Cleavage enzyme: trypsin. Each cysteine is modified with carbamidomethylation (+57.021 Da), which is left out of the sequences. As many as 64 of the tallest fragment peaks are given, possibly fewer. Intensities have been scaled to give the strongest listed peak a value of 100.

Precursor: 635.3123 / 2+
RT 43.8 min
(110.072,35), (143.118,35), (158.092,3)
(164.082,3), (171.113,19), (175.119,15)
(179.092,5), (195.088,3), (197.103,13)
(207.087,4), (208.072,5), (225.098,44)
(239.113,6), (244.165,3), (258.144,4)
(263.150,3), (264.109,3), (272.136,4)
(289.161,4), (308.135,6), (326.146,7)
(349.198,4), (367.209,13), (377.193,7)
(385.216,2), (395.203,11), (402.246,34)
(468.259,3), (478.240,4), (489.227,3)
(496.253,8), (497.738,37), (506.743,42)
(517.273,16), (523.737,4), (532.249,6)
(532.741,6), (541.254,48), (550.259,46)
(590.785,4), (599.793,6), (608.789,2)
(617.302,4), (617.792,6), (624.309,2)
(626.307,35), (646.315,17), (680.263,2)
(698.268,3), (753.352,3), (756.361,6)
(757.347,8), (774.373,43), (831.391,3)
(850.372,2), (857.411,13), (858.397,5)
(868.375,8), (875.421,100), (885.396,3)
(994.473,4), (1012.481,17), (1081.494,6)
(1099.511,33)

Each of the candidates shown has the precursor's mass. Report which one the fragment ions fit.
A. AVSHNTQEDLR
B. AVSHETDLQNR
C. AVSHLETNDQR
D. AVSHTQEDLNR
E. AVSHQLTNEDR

Best fit: D
Counting the matched b and y ions gives 10 for A, 11 for B, 11 for C, 19 for D and 10 for E.

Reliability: secure, 99%
Assigned peaks:
110.072 imm. H
143.118 a2+
158.092 y1-NH3+
171.113 b2+
175.119 y1+
197.103 internal SH-CO
207.087 internal SH-H2O
225.098 internal SH
239.113 internal HT
258.144 b3+
272.136 y2-NH3+
289.161 y2+
308.135 internal SHT-H2O
326.146 internal SHT
367.209 a4+
377.193 b4-H2O+
385.216 y3-NH3+
395.203 b4+
402.246 y3+
468.259 a5+
478.240 b5-H2O+
496.253 b5+
497.738 y8-H2O++
506.743 y8++
517.273 y4+
541.254 y9-H2O++
550.259 y9++
590.785 y10-H2O++
599.793 y10++
624.309 b6+
626.307 parent-H2O++
646.315 y5+
753.352 b7+
756.361 y6-H2O+
757.347 y6-NH3+
774.373 y6+
850.372 b8-H2O+
857.411 y7-H2O+
858.397 y7-NH3+
868.375 b8+
875.421 y7+
994.473 y8-H2O+
1012.481 y8+
1081.494 y9-H2O+
1099.511 y9+